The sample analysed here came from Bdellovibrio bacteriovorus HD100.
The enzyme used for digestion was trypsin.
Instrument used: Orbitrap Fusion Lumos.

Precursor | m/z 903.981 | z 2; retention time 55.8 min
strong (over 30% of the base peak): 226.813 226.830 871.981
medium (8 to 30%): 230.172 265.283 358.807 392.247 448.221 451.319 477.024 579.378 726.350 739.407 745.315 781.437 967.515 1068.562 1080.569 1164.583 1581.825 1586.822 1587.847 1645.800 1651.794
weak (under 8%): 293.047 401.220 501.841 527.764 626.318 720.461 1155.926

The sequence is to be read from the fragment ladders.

The precursor sits at m/z 903.981 with charge 2+, so the neutral mass is 1805.947 Da.

Here is the y series, read from the C-terminus and starting from water plus a proton (19.018):
y1 451.319: +432.301 = K(+304.21)
y2 579.378: +128.059 = Q
y4 781.437: +202.059 = possibly A + M, or D + S (order not shown)
y5 967.515: +186.078 = W
y6 1068.562: +101.047 = T
Final y -> MH+: 738.39 = an open gap

b ions: N-terminus first, starting mass one proton (1.007):
b1 392.247: +391.240 = S with the terminal +304.21
b3 626.318: +234.071 = possibly M(+15.99) + S (order not shown)
b4 739.407: +113.089 = L/I

These steps get as far as (+304.21)-S<234.071>LTW<202.059>QK(+304.21), leaving the gaps open. Leu and Ile weigh the same, so both are written L.

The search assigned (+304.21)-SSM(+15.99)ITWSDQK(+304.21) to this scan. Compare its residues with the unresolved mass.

234.071 Da is SM(+15.99), whose residues add up to 234.067.
202.059 Da is SD, whose residues add up to 202.059.
The whole peptide comes to 1805.948 Da, against 1805.947 measured.

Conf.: near certain
Fragment annotation:
mz,ion
451.32,y(1)
579.38,y(2)
781.44,y(4)
967.52,y(5)
1068.56,y(6)
392.25,b(1)
626.32,b(3)
739.41,b(4)
1164.58,b(8)-CH4SO
871.98,precursor-CH4SO++